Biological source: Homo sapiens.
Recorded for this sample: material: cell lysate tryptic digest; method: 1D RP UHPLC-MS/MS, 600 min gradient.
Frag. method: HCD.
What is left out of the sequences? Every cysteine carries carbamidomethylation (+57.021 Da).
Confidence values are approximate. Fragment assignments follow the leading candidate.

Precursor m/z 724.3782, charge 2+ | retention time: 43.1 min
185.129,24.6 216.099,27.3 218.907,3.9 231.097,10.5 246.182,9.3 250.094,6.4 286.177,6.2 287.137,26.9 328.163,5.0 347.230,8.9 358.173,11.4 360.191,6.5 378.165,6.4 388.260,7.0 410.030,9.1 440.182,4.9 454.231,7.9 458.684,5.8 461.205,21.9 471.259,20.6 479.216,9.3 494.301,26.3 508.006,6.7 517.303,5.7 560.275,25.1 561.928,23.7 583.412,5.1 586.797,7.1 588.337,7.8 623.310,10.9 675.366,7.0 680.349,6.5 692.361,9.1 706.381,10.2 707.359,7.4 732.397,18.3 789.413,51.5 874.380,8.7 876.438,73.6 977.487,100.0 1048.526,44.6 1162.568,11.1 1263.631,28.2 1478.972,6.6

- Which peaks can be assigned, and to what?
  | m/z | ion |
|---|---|
| 388.260 | y3 |
| 517.303 | y4 |
| 588.337 | y5 |
| 675.366 | y6 |
| 732.397 | y7 |
| 789.413 | y8 |
| 876.438 | y9 |
| 977.487 | y10 |
| 1048.526 | y11 |
| 1162.568 | y12 |
| 1263.631 | y13 |
| 185.129 | b2 |
| 286.177 | b3 |
| 471.259 | b5 |
| 623.310 | y13-H2O^2 |
| 680.349 | y14-NH3^2 |
| 454.231 | b5-NH3 |
| 216.099 | int. TN |
| 287.137 | int. TNA |

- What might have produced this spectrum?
  AITNATSGGSAEQIK
Conf.: secure